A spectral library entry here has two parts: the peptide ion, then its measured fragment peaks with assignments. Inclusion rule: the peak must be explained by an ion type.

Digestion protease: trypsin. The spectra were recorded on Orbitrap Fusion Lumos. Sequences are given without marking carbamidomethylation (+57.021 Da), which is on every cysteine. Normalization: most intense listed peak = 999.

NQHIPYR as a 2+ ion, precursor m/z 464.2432
101.070 ... 15 imm. Q
110.071 ... 289 imm. H
136.075 ... 57 imm. Y
158.092 ... 24 y1-NH3
175.119 ... 199 y1
223.155 ... 138 internal-HI-CO
226.082 ... 106 b2-NH3
243.108 ... 53 b2
251.149 ... 97 internal-HI
362.155 ... 120 b3-H2O
363.143 ... 71 b3-NH3
380.167 ... 195 b3
417.222 ... 32 y3-H2O
418.208 ... 135 y3-NH3
435.234 ... 999 y3
455.727 ... 47 parent-NH3(2+)
493.251 ... 42 b4
548.318 ... 476 y4
685.377 ... 709 y5
Certainty: confident